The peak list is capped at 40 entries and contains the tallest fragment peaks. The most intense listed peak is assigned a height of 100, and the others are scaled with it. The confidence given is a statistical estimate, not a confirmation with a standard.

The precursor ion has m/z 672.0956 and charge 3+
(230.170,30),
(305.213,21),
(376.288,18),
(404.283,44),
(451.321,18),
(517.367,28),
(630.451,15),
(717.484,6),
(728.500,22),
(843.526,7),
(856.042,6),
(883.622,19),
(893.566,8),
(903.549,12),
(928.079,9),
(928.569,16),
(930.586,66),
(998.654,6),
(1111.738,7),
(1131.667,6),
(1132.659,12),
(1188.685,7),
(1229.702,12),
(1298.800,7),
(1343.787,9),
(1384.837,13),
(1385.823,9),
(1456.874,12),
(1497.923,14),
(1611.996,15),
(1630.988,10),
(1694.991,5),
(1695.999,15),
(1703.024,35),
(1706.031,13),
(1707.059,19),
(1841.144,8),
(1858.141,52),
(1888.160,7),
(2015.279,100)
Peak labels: {"404.283": "b1", "517.367": "b2", "305.213": "tag ion", "883.622": "y2", "451.321": "y1", "376.288": "a1", "630.451": "b3", "1497.923": "y8", "1384.837": "y7", "903.549": "b6", "1111.738": "y4", "717.484": "b4", "1131.667": "b8", "998.654": "y3"}
Proposed peptides:
1. [TMTpro]-VILSGEIDK[TMTpro]K[TMTpro] [0.99]
Modifications: a TMTpro tag on the N-terminus, a TMTpro tag on K9 and a TMTpro tag on K10
Chemical formula: C73[13C]21H163N15[15N]6O25
Monoisotopic mass: 2013.2656 Da
Error: -0.3 ppm
Explained intensity: 31%
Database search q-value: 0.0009
Precursor neutral mass: 2013.265 Da

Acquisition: Cleavage enzyme: trypsin. Which instrument? Orbitrap Exploris 480. Fragment peaks have been charge-reduced to 1+ wherever their charge could be determined.